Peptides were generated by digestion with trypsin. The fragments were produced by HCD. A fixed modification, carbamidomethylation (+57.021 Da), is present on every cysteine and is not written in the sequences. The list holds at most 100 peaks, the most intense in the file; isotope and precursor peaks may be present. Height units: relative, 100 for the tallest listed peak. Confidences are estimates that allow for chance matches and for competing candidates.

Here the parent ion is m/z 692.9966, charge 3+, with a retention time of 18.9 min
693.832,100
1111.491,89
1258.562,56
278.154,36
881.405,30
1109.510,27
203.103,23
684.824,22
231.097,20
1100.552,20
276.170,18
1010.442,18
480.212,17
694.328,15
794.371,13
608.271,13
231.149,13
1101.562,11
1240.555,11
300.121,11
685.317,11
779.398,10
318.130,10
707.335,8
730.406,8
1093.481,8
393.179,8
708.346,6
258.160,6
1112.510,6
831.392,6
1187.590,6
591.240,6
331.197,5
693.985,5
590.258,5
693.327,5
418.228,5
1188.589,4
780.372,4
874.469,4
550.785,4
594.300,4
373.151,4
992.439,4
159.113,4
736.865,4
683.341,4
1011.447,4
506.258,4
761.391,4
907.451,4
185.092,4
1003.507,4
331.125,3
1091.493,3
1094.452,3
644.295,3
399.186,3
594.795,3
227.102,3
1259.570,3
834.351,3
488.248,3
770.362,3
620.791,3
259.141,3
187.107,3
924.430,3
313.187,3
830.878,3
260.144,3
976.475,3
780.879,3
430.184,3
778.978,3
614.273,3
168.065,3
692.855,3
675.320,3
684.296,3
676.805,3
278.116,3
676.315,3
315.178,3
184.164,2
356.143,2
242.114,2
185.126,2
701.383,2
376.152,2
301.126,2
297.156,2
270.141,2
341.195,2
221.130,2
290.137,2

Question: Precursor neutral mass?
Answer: 2075.968 Da. Working: subtract the proton mass 1.00728 from the m/z, then multiply by 3.

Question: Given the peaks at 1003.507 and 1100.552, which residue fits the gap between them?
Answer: The gap comes to 97.045. The residue that fits is proline (P), residue mass 97.053.

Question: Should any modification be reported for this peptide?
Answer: The answer is no.

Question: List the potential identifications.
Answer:
  TESVTSGPMSPEGSPSKSPSK	99%

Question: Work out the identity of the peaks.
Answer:
y3: 331.20
y4: 418.23
y7: 730.41
y9: 874.47
y10: 1003.51
y11: 1100.55
y11²⁺: 550.79
y12: 1187.59
y12²⁺: 594.30
y15²⁺: 736.87
y16²⁺: 780.37
b2: 231.10
b3: 318.13
y3-H2O: 313.19
b3-H2O: 300.12
b4-H2O: 399.19
b7-H2O: 644.30
a2: 203.10
a3: 290.14
internal-SGP: 242.11
internal-SGPM: 373.15
b3-H2O iso1: 301.13
y16²⁺ iso1: 780.88
y11 iso1: 1101.56
y12 iso1: 1188.59
Probably mixed in: KFTESSVQSDMK, 2+, precursor 693.83. Ions: b2 276.17, y2 278.15, y3 393.18, y4 480.21, b4 506.26, y5 608.27, y6 707.34, b7 779.40, y7 794.37, y8 881.41, b8 907.45, y9 1010.44, b10 1109.51, y10 1111.49, b11 1240.56, y11 1258.56